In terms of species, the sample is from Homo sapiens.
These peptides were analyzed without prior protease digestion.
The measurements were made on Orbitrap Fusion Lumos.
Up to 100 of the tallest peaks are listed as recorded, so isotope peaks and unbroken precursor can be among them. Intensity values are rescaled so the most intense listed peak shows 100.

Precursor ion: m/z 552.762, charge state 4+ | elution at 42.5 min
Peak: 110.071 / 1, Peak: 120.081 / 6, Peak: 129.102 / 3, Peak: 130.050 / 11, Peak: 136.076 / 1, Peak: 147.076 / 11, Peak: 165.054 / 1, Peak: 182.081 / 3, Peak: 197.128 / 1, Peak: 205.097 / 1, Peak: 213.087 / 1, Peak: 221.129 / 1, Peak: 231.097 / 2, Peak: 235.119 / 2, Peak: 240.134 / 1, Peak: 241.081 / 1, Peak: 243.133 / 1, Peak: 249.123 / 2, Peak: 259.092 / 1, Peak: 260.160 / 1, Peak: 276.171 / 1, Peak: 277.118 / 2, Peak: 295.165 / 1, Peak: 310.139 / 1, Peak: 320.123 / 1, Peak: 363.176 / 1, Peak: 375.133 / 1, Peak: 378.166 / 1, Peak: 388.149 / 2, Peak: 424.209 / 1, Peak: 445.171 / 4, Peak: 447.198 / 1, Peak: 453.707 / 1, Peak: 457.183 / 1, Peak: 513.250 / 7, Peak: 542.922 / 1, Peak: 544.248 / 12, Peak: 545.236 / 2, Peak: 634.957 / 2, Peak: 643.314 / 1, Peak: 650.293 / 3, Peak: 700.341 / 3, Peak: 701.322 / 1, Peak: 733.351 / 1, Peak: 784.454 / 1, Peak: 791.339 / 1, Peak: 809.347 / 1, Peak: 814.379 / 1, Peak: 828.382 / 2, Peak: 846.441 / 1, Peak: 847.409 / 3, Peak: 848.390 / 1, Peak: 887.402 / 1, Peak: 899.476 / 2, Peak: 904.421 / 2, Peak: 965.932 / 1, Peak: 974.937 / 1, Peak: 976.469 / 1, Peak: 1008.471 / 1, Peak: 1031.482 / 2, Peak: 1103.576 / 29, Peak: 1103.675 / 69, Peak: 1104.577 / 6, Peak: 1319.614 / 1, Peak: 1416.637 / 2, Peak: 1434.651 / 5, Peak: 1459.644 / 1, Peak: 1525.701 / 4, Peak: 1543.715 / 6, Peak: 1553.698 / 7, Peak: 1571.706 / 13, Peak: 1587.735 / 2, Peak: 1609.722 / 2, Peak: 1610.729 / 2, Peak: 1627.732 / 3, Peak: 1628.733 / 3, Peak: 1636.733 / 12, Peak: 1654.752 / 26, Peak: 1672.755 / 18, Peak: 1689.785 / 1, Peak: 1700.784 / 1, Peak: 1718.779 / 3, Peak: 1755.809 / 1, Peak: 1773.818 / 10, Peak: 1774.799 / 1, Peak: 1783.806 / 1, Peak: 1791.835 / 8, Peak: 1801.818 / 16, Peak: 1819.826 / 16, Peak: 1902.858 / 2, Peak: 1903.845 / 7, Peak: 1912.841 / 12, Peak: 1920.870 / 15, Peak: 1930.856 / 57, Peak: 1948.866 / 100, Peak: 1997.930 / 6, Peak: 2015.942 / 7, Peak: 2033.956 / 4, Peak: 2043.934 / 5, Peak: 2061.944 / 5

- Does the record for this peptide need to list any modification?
  No reportable modification.

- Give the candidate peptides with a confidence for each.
  1. ETMKMRYEHIDHTFEIQ (99%)

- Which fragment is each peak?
  110.071 H immonium
120.081 F immonium
130.050 y_1-NH3
136.076 Y immonium
147.076 y_1
213.087 b_2-H2O
221.129 int. TF-CO
231.097 b_2
243.133 y_2-NH3
249.123 int. TF
260.160 y_2
277.118 int. FE
378.166 int. TFE
650.293 b_15+++
965.932 b_15-H2O++
974.937 b_15++
1031.482 b_16++
1319.614 b_10
1416.637 b_11-H2O
1434.651 b_11
1543.715 a_12
1553.698 b_12-H2O
1571.706 b_12
1654.752 b_13-H2O
1672.755 b_13
1700.784 y_13-H2O
1718.779 y_13
1791.835 a_14
1801.818 b_14-H2O
1819.826 b_14
1920.870 a_15
1930.856 b_15-H2O
1948.866 b_15
2033.956 a_16
2043.934 b_16-H2O
2061.944 b_16